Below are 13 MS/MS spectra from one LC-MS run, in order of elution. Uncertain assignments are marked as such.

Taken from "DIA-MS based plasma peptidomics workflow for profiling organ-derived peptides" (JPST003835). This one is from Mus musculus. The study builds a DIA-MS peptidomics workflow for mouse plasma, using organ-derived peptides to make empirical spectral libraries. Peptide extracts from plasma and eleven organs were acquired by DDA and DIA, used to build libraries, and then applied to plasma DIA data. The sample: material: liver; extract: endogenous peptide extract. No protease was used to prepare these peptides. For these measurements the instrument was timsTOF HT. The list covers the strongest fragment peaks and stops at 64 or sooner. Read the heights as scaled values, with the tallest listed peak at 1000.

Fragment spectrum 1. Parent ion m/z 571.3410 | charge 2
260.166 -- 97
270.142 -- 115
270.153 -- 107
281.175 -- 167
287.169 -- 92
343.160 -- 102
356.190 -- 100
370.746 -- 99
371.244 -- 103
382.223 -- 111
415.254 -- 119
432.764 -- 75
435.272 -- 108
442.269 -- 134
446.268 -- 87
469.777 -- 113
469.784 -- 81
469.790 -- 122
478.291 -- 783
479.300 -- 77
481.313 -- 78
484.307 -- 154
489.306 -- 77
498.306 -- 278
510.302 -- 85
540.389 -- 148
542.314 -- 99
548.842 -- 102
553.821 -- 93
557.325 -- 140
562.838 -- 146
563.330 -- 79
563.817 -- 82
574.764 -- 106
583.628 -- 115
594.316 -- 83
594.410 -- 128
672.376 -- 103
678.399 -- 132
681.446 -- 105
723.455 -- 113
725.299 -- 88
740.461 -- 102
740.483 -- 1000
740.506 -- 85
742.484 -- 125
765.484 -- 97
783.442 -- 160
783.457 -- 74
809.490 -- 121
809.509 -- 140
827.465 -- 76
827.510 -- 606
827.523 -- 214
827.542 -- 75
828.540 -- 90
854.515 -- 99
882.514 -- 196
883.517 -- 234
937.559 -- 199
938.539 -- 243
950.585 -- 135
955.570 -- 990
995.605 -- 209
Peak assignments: none
Candidates, best first: not identified
Precursor neutral mass: 1140.667 Da
Some peaks fit a peptide that may have been co-isolated: SVQSPRKVLQ (2+, m/z 571.34): b7 783.442, y7 827.510, b8 882.514, y8 955.570, b9 995.605

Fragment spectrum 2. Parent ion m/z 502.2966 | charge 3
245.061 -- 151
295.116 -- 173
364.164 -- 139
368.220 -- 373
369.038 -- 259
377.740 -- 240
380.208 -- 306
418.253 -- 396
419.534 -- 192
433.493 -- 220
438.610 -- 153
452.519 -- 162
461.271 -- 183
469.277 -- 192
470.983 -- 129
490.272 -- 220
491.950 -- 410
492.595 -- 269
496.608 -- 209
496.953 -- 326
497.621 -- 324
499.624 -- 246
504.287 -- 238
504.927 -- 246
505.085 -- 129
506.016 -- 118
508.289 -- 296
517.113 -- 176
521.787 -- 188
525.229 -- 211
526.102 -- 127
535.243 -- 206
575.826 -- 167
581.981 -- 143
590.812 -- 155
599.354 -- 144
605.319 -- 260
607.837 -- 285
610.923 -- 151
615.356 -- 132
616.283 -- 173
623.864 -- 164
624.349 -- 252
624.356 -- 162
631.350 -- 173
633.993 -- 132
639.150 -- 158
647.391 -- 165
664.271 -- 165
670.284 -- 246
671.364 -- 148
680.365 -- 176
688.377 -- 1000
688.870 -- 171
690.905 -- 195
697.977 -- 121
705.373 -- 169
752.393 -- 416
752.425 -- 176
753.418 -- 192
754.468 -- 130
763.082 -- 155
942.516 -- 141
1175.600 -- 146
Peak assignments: none
Candidates, best first: unknown
Precursor neutral mass: 1503.868 Da

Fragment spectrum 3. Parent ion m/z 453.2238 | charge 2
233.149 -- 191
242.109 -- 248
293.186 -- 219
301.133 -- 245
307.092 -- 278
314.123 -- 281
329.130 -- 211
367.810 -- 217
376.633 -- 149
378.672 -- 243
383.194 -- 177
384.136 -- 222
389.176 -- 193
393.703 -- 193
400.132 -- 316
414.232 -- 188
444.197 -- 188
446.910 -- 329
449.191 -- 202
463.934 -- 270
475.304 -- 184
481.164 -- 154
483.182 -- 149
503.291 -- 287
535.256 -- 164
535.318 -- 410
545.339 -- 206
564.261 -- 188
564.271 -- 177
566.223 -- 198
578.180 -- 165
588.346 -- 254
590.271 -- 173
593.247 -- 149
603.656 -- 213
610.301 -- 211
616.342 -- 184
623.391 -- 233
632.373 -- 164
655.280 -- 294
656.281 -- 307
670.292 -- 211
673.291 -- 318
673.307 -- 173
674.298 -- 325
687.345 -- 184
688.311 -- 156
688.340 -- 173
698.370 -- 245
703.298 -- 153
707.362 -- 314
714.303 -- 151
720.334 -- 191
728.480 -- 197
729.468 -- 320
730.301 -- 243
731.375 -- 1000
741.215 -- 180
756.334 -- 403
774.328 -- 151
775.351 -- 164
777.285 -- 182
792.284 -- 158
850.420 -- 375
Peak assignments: none
Candidates, best first: unassigned
Precursor neutral mass: 904.433 Da

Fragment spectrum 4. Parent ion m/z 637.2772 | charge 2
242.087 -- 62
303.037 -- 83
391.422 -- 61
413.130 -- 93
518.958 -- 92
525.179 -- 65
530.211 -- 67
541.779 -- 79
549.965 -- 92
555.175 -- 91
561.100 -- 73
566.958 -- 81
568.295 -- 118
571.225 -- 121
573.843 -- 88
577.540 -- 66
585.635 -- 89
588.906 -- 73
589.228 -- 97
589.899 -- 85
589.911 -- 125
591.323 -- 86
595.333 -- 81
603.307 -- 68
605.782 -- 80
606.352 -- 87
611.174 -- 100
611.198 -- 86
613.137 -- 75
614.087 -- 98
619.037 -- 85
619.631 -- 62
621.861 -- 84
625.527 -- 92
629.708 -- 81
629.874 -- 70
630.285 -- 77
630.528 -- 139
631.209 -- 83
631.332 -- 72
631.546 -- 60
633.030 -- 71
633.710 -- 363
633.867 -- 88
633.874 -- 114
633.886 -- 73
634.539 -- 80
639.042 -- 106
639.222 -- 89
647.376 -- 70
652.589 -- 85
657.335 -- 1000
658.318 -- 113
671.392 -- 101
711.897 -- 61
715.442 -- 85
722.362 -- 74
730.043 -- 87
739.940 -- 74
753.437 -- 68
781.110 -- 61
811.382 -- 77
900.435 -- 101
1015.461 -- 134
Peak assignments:
mz,ion
657.335,y6
900.435,y8
1015.461,y9
413.130,b4-18
Candidates, best first:
1. EEDGWPRQADA 0.80
Precursor neutral mass: 1272.540 Da

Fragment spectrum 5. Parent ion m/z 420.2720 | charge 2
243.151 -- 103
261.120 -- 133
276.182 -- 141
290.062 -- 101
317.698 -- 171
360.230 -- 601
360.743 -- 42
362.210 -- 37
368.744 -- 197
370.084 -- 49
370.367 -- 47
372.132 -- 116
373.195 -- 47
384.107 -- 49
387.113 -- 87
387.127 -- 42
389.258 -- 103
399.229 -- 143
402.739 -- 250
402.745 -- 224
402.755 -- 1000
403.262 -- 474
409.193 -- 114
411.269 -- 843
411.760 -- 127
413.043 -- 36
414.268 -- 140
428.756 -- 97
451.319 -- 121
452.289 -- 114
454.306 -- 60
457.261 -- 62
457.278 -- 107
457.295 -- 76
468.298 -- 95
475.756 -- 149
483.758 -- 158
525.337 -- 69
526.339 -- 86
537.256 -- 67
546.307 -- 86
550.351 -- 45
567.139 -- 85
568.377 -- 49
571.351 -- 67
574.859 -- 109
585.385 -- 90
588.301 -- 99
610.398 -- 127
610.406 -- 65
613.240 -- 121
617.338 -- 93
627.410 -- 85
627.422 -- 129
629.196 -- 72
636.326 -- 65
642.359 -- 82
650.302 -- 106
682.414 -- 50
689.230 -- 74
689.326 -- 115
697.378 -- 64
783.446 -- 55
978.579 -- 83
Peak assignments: none
Candidates, best first: unidentified
Precursor neutral mass: 838.529 Da

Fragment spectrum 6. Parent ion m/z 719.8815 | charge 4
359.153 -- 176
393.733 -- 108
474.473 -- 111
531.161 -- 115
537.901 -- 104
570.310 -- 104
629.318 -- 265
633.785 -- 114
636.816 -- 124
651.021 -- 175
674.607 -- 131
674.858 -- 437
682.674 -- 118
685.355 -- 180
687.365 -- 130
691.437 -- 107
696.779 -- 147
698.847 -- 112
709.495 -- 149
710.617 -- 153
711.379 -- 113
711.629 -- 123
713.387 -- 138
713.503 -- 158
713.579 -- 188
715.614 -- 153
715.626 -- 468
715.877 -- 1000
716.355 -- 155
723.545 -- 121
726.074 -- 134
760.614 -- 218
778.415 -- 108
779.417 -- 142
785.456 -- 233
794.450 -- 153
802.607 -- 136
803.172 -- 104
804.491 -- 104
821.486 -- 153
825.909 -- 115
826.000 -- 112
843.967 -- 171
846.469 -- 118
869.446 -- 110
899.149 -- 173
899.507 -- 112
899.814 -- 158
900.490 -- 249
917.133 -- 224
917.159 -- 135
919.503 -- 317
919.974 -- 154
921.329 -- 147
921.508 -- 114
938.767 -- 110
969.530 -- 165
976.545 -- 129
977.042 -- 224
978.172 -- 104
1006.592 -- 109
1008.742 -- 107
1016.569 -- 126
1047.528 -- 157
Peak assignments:
mz,ion
785.456,y6
900.490,y7
919.503,y16^2
359.153,b3
778.415,b20^3
899.149,b23^3
570.310,y9-17^2
715.877,b12-18^2
715.626,p-17^4
Candidates, best first:
1. KDDYYQILGVPRNASQKDIKKAYY 0.85
Modified residues: none
Calculated mass: 2875.4868 Da
Explained intensity: 26%
Precursor neutral mass: 2875.497 Da

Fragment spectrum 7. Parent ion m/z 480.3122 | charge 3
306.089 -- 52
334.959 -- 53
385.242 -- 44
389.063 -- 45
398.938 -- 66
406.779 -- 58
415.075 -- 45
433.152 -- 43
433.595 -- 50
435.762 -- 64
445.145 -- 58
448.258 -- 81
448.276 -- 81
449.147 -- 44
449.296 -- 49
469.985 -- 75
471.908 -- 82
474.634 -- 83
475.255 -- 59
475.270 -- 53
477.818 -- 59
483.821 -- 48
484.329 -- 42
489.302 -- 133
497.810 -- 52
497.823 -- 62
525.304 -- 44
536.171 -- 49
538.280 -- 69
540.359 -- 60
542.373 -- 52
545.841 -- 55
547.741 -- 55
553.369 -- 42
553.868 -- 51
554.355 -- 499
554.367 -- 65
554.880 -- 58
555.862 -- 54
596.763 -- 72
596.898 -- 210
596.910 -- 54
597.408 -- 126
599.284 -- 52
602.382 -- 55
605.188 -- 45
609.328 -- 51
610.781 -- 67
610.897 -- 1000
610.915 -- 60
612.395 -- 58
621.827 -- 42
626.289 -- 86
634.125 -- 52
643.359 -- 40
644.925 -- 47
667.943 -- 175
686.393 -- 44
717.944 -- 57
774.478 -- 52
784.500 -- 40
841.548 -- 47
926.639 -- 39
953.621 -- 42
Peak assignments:
mz,ion
612.395,y11^2
953.621,b8
554.355,b10^2
610.897,b11^2
545.841,b10-17^2
602.382,b11-17^2
474.634,p-17^3
Candidates, best first:
1. KSRNKLILPGLIS 0.70
Precursor neutral mass: 1437.915 Da

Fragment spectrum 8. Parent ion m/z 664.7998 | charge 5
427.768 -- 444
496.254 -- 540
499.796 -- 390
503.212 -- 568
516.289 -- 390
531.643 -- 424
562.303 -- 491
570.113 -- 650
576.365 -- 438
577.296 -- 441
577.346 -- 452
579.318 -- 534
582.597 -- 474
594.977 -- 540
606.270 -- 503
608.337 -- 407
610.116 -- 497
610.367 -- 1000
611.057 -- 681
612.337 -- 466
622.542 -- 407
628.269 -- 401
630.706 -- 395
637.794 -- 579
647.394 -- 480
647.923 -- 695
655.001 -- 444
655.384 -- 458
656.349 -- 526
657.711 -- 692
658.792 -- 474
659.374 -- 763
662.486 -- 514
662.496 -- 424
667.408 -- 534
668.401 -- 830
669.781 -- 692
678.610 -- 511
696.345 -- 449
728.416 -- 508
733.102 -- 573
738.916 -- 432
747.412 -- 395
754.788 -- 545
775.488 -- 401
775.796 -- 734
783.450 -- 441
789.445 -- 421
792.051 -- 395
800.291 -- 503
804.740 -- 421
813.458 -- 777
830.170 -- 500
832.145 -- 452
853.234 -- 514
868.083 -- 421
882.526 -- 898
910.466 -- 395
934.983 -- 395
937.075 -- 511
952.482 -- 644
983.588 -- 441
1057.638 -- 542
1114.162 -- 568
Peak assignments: none
Candidates, best first: none found
Precursor neutral mass: 3318.963 Da

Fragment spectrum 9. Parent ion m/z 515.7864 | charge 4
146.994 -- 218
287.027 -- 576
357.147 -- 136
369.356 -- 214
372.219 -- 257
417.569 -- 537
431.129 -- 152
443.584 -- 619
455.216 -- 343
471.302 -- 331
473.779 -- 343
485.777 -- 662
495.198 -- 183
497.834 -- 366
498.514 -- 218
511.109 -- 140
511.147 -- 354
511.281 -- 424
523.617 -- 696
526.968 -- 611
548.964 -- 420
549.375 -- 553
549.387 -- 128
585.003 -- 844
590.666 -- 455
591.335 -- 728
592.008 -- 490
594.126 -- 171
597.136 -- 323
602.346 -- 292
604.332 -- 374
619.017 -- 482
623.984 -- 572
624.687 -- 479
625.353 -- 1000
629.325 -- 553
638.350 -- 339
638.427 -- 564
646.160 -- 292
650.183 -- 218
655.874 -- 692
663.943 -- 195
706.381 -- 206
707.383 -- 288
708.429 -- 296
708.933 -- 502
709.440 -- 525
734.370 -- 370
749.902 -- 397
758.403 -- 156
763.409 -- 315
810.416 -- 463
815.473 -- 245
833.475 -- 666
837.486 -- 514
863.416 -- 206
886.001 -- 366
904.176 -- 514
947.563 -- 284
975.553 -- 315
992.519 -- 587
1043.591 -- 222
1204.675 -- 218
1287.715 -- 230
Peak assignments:
mz,ion
604.332,y5
833.475,y7
473.779,y8^2
602.346,y10^2
708.429,y12^2
837.486,y14^2
886.001,y15^2
624.687,y16^3
815.473,y7-18
511.281,p-18^4
708.933,y12^2 M+1
709.440,y12^2 M+2
Candidates, best first:
1. STTPEEVLEKLKTEAEKK 0.90
Modified residues: none
Calculated mass: 2059.1049 Da
Explained intensity: 20%
Precursor neutral mass: 2059.116 Da

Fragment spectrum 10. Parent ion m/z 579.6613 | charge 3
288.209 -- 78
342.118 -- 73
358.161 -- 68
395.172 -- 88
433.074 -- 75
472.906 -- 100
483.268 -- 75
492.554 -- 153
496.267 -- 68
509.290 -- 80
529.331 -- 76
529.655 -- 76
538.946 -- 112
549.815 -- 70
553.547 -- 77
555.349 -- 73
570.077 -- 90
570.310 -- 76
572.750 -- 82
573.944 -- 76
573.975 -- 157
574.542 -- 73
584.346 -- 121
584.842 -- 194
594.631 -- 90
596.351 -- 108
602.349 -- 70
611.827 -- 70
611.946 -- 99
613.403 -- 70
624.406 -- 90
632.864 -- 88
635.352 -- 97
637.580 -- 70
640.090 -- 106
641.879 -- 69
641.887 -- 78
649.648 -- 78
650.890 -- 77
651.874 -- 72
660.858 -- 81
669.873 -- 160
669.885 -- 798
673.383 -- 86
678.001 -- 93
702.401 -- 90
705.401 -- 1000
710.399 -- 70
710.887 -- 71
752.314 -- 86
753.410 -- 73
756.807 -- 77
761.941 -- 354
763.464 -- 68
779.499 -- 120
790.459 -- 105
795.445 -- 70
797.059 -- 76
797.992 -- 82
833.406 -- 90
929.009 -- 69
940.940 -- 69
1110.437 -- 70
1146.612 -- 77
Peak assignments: none
Candidates, best first: no peptide assigned
Precursor neutral mass: 1735.962 Da

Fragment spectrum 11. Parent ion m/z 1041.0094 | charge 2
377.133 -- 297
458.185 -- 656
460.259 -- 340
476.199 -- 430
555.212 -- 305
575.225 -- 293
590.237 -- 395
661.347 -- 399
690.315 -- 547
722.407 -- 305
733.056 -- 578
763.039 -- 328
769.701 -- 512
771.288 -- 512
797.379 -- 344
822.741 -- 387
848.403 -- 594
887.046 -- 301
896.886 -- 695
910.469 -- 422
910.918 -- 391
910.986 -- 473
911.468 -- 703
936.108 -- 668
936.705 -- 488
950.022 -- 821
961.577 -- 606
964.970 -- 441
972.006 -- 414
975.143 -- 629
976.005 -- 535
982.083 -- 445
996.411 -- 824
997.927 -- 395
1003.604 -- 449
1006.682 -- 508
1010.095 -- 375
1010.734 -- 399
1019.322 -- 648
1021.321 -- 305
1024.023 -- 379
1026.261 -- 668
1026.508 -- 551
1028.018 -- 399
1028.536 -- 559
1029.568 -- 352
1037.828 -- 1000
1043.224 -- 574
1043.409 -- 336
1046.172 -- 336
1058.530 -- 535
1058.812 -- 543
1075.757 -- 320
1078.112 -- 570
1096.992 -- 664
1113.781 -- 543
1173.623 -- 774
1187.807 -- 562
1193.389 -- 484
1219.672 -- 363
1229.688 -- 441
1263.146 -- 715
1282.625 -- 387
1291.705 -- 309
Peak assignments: none
Candidates, best first: no reliable match
Precursor neutral mass: 2080.004 Da

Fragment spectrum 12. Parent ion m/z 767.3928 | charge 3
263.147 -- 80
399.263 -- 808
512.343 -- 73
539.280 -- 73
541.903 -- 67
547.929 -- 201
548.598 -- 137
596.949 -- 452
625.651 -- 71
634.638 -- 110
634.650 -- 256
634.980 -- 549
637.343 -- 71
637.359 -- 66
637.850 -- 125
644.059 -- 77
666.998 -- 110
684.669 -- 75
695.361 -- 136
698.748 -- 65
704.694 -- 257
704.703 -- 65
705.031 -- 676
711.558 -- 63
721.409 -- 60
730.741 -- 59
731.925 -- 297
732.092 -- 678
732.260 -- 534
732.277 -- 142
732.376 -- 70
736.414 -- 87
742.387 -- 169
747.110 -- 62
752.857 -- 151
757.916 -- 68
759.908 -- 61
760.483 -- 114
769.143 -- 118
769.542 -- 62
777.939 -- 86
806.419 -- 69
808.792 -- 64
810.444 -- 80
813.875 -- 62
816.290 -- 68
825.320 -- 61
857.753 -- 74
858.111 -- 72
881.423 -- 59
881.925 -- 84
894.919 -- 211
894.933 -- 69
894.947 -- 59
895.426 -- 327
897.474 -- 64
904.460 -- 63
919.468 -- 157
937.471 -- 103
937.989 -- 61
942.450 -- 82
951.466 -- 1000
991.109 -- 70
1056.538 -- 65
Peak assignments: none
Candidates, best first: no peptide assigned
Precursor neutral mass: 2299.157 Da

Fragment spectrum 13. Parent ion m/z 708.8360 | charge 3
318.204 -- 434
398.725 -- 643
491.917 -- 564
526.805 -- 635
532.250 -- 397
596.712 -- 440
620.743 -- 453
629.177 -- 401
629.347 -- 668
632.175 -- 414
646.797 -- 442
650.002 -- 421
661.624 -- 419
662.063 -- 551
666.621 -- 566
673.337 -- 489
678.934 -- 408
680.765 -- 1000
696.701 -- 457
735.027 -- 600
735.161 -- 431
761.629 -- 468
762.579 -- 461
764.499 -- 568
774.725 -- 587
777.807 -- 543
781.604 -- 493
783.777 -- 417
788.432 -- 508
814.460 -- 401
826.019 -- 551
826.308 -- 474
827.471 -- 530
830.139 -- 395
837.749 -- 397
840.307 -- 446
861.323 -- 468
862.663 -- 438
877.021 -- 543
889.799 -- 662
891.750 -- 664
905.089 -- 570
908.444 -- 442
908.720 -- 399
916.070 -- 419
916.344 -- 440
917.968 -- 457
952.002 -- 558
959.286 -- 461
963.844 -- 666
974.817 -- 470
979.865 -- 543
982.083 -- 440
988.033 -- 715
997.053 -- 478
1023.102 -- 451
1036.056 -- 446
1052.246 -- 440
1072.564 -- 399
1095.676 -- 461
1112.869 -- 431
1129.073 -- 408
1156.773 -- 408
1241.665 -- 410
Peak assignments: none
Candidates, best first: no confident match
Precursor neutral mass: 2123.486 Da